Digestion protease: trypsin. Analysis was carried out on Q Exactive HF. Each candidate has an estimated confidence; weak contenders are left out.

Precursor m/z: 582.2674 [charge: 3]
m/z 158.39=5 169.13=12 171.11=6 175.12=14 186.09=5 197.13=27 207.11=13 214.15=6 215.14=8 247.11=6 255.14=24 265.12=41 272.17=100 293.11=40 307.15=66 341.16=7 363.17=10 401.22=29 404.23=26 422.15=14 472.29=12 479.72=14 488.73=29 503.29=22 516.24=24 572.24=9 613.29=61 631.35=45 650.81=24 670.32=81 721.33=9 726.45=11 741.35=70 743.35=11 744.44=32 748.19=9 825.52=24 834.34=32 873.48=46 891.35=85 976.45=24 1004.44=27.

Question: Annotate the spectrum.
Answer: {"y1 +R": 175.12, "y2 +P": 272.17, "y3 +E": 401.22, "y4 +D": 516.24, "y5 +P": 613.29, "y5++": 307.15, "y6 +G": 670.32, "y7 +A": 741.35, "b7": 834.34, "b8 +G": 891.35, "b9 +L": 1004.44, "y2-NH3": 255.14, "a9": 976.45, "GL internal": 171.11, "NA internal": 186.09}

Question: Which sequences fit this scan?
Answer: FDDRNADGLAGPDEPR
Certainty: 99%
Alternatives: none

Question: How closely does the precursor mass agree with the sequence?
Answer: The mass error is -0.5 ppm, as the calculated m/z is 582.2677.